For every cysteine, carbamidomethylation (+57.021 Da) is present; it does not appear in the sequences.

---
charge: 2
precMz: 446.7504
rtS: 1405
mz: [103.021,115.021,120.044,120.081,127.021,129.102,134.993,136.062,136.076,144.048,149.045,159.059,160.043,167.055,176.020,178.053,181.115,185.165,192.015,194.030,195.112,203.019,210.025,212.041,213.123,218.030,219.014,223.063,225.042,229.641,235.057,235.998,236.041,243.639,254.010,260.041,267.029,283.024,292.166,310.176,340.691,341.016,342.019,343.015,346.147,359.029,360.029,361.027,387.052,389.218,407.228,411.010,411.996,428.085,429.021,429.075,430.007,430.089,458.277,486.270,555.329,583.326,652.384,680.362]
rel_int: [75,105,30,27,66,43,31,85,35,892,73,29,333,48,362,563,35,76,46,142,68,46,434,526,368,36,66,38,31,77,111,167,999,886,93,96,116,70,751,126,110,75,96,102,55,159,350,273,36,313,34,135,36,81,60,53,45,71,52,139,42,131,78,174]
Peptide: KYPPPYK
Reliability: 75%
Precursor neutral mass: 891.486 Da
Marked peaks: 243.64 b4²⁺, 292.17 b2, 389.22 b3, 486.27 b4, 583.33 b5, 310.18 y2, 458.28 a4, 129.10 y1-H2O, 555.33 a5, 136.08 Imm-Y, 407.23 y3

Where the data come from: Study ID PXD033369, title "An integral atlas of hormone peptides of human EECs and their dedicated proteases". Organism: Homo sapiens. The peptides come from proteins digested with trypsin. Acquisition instrument: Orbitrap Exploris 480.